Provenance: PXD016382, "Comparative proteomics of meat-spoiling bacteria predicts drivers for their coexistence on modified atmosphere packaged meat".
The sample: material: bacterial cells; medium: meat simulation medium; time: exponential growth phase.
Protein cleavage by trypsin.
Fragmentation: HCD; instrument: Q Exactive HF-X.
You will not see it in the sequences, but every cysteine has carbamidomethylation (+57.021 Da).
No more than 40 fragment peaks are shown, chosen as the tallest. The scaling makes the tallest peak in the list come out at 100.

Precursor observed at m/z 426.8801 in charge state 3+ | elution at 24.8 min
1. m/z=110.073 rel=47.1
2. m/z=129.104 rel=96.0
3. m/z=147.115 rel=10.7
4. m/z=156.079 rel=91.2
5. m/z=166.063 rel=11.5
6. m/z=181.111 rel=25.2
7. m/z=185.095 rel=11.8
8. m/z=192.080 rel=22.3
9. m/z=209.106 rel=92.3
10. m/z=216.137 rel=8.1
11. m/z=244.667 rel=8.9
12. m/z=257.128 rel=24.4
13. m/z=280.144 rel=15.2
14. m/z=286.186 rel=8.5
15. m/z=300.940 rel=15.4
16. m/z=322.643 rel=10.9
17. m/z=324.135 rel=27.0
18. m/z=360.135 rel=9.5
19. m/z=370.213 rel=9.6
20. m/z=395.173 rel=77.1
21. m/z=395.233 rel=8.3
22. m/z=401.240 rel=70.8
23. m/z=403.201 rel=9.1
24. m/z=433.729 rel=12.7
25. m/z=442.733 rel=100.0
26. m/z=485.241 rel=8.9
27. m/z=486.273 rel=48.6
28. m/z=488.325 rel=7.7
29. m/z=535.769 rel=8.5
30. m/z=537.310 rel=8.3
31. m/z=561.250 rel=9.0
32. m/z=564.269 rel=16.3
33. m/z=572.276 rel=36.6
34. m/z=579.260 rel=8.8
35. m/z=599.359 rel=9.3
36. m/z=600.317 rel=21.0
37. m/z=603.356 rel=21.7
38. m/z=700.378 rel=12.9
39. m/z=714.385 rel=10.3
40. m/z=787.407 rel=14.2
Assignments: y1 +H at 156.079, y2 +T at 257.128, y3 +I at 370.213, y4 +D at 485.241, y5 +S at 572.276, y6 +K at 700.378, y7 +S at 787.407, y8 2+ +P at 442.733, y10 2+ +AD at 535.769, y11 3+ +H at 403.201, b2 +AH at 209.106, b3 +A at 280.144, b4 +D at 395.173, b6 +PS at 579.260, y8-H2O 2+ at 433.729, b6-H2O at 561.250, a2 at 181.111, int. PS at 185.095, int. SK at 216.137, int. HAD at 324.135, imm H at 110.073
Putative peptide: AHADPSKSDITH (near certain)
Modifications: none; Elemental formula: C53H83N17O20; Mass error: +14.4 ppm; Explained intensity: 61%; Backbone bonds with an ion: 11 of 11; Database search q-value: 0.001; Protein's organism: Carnobacterium maltaromaticum; Residues the ladder does not order: none